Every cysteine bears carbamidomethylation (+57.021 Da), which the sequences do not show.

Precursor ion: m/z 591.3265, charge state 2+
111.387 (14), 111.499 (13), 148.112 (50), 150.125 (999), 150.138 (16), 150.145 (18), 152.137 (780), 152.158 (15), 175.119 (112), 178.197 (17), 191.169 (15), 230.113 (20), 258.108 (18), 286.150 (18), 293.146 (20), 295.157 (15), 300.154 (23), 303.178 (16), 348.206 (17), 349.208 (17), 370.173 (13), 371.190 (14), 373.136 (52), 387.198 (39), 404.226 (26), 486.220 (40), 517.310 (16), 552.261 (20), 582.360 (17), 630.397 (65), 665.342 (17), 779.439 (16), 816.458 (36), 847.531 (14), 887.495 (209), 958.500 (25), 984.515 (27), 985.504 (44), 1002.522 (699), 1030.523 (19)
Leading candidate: (me2+4)-FDAGELITQR - good
Formula: C52H80[2H]4N14O17 | Calculated monoisotopic mass: 1180.6390 Da | Error: -0.5 ppm | Share of listed intensity explained: 63% | Measured neutral mass: 1180.638 Da | Residues the ladder does not order: G4-E5
Peak labels:
152.14 a1+
1002.52 y9+
887.50 y8+
175.12 y1+
630.40 y5+
373.14 int DAGE
985.50 y9-NH3+
387.20 y3-NH3+
816.46 y7+
984.52 y9-H2O+
404.23 y3+
300.15 int GEL
230.11 int TQ
552.26 b5+
258.11 int AGE
286.15 y2-NH3+
665.34 b6+
303.18 y2+
517.31 y4+
295.16 b2+
371.19 int AGEL

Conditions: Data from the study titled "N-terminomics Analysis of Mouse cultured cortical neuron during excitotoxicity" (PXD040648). This one is from Mus musculus. Protease used: trypsin. The instrument was LTQ Orbitrap, and the fragmentation method was HCD.